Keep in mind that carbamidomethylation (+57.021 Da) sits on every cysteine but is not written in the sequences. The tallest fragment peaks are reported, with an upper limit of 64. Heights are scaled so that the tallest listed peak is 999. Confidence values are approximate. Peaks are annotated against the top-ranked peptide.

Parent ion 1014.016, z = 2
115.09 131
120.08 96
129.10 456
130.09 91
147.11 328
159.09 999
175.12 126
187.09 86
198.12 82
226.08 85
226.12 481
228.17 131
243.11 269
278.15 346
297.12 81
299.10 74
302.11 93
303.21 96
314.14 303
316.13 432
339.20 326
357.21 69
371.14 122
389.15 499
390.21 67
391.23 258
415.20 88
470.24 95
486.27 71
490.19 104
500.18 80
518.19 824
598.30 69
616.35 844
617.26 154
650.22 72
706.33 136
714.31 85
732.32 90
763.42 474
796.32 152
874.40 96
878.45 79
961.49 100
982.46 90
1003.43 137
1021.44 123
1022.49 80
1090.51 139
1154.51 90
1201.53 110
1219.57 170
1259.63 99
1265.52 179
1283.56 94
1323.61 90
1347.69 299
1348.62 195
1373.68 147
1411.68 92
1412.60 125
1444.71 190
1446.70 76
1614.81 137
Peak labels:
  120.08 imm(F)
  175.12 y1
  226.08 b2-NH3
  243.11 b2
  297.12 b3-NH3
  314.14 b3
  390.21 y4
  470.24 b5
  598.30 y6
  1259.63 y12
  1373.68 y13
  1444.71 y14
  1614.81 y16
Ranking:
1) NQAVGLANFGALCLHAGASR 90%
PTMs: only the fixed ones
Monoisotopic mass: 2026.0167 Da
Share of listed intensity explained: 14%
Bond coverage: 10 of 19
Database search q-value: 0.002
Measured neutral mass: 2026.017 Da
Residues whose order the peaks leave open: N1-Q2, F9-L14, H15-A16, G17-S19

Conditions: Protease used: trypsin. These spectra were measured on Orbitrap Fusion Lumos.